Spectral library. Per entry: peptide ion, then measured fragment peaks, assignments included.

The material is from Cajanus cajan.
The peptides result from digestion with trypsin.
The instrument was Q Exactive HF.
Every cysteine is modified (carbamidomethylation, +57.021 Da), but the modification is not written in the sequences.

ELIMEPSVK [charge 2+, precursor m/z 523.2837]
130.086, 259 y1-NH3; 143.118, 376
147.112, 266 y1; 159.092, 194
171.113, 200; 173.128, 739
175.119, 356; 185.165, 288
197.128, 312; 199.181, 235
201.123, 216; 213.160, 205
215.139, 732 a2; 243.134, 248 b2
261.156, 223; 266.149, 304
284.196, 420; 312.154, 246
371.203, 190; 372.187, 201
430.266, 999 y4; 477.240, 197
502.298, 211; 503.300, 258
541.297, 279 y5-H2O; 548.278, 403
549.282, 472; 559.308, 196 y5
571.335, 214; 575.315, 185
616.382, 329; 618.311, 226
647.347, 475; 648.348, 682
690.349, 678 y6; 715.453, 207
761.433, 584; 803.433, 320 y7
846.421, 214; 874.516, 194
Confidence in the match: firm

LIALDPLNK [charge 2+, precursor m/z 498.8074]
136.076, 69; 147.113, 32 y1
157.133, 71 internal IA-CO; 183.149, 112 internal PL-CO
185.128, 60 internal IA; 199.180, 870 a2
201.123, 24; 209.092, 34
211.144, 110 internal PL; 222.452, 66
222.466, 27; 226.118, 79
227.175, 253 b2; 243.145, 47 y2-H2O
244.129, 87 y2-NH3; 261.155, 375 y2
298.212, 62 b3; 300.155, 75 internal ALD
325.186, 180 internal PLN; 326.170, 140 internal LDP
343.197, 51; 354.166, 27
368.217, 25; 374.239, 77 y3
397.207, 67 internal ALDP; 436.255, 23
440.213, 27 internal DPLN; 441.197, 41
453.281, 61 y4-H2O; 454.265, 117 y4-NH3
471.292, 999 y4; 482.296, 27
510.293, 50; 569.293, 25 y5-NH3
586.319, 121 y5; 624.337, 34
699.402, 102 y6; 753.415, 30 y7-NH3
770.439, 520 y7; 883.523, 54 y8
Confidence in the match: firm

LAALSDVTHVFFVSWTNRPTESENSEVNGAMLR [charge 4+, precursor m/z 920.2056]
157.133, 622 a2; 159.092, 104 immonium W
175.119, 178 y1; 185.129, 999 b2
256.165, 642 b3; 288.203, 112 y2
302.579, 274; 419.242, 105 y3
540.243, 186; 547.302, 539 y5
639.309, 116; 644.317, 96 y6-NH3
661.346, 991 y6; 760.414, 710 y7
823.433, 197; 889.456, 249 y8
899.465, 97; 952.452, 116 y17^2
976.487, 113 y9; 1002.973, 268 y18^2
1007.550, 320 b10; 1090.536, 185 y10
1096.018, 293 y19^2; 1131.020, 193 y20-NH3^2
1139.530, 539 y20^2; 1141.889, 97
1154.618, 310 b11; 1159.903, 99
1165.564, 188; 1189.063, 240 y21^2
1262.596, 337 y22^2; 1301.690, 282 b12
1327.120, 96 y23-H2O^2; 1327.626, 242 y23-NH3^2
1336.130, 456 y23^2; 1336.633, 869 y23^2 M+1
1385.665, 247 y24^2; 1454.701, 180
1460.193, 98; 1505.211, 198
Confidence in the match: firm

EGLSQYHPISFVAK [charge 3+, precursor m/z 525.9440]
130.086, 209 y1-NH3; 136.076, 83 immonium Y
143.118, 69; 147.113, 208 y1
169.060, 142 b2-H2O; 173.128, 76
181.061, 68; 183.149, 125
200.139, 82 y2-H2O; 201.123, 119 y2-NH3
216.098, 219 internal SQ; 218.150, 246 y2
254.150, 158; 258.144, 73 internal GLS
273.135, 148 internal YH-CO; 282.145, 93 b3-H2O
284.103, 140; 298.175, 113 internal PIS
301.130, 359 internal YH; 369.176, 70 b4-H2O
427.232, 90; 445.244, 147 internal PISF
449.761, 122 y8^2; 488.225, 78
516.220, 117 internal SQYH; 516.319, 73
517.296, 100; 544.313, 126 internal PISFV
551.319, 255 y5; 586.811, 74 y10-NH3^2
615.351, 85 internal PISFVA; 638.837, 146 y11^2
664.402, 86 y6; 761.456, 999 y7
880.504, 77 y8-H2O; 898.516, 148 y8
960.460, 95; 1059.527, 88
1061.581, 71 y9; 1130.553, 79
Confidence in the match: firm